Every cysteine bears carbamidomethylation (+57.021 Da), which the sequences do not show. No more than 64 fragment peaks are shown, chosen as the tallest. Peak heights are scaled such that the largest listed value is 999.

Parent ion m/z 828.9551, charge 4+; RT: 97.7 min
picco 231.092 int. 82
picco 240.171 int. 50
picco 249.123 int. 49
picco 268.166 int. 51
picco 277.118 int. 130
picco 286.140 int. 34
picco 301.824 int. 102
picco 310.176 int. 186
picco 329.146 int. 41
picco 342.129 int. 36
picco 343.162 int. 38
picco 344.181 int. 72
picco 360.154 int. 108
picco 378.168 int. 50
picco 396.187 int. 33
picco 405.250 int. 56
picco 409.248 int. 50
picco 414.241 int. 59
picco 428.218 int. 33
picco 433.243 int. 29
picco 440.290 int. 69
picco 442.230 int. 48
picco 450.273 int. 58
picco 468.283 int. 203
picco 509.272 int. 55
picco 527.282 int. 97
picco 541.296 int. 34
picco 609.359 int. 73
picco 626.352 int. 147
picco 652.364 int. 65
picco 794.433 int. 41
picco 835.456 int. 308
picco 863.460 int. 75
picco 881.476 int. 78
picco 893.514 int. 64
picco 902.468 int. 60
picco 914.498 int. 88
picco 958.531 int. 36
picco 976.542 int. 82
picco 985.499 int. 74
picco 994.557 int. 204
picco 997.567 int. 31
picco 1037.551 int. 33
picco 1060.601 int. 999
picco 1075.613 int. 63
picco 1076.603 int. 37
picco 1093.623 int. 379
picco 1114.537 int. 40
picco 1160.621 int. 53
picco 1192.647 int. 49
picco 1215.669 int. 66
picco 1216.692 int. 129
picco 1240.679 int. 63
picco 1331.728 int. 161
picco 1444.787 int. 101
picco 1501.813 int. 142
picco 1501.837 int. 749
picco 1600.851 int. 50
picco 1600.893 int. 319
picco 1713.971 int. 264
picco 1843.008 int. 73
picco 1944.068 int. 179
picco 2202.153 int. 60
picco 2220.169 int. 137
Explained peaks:
  249.123 FE-CO internal
  268.166 IGP internal
  277.118 FE internal
  286.140 GID internal
  310.176 y2
  343.162 GIDG internal
  344.181 TEL internal
  360.154 FET-H2O internal
  378.168 FET internal
  409.248 y3
  442.230 KPES internal
  450.273 b5-H2O
  468.283 b5
  527.282 PAGSTL internal
  609.359 y5
  652.364 PKPESI internal
  835.456 y7
  863.460 b10-H2O
  881.476 b10
  976.542 b11-H2O
  994.557 b11
  1060.601 y9
  1075.613 b12-H2O
  1093.623 b12
  1216.692 y11
  1240.679 b13
  1331.728 y12
  1444.787 y13
  1501.837 y14
  1600.893 y15
  1713.971 y16
  1843.008 y17
  1944.068 y18
  2202.153 y20-H2O
  2220.169 y20
Top hit: SIGPIPAGSTLVFETELVGIDGVPKPESIVYK [99%]
PTMs: none
Molecular formula: C153H246N34O47
Error: +0.3 ppm
Bonds covered: 18 of 31
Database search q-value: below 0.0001
From protein: peptidylprolyl isomerase (SMACR_07387, A0A8S8ZNB5)
Taxon: Sordaria macrospora
Neutral mass: 3311.791 Da
Order taken from the database: S1-I5, P6-T10, G22-V23, P24-K25, P26-E27, S28-I29, Y31-K32

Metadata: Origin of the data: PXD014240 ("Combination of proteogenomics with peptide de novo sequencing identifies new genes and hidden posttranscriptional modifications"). Sample from Sordaria macrospora. Conditions of this sample: strain: R19027 (wild type); genotype: wild type; genome: PRJNA391581; material: mycelium; time: 7 days; medium: BMM liquid medium; method: trypsin digestion, pH 8. The digestion used trypsin.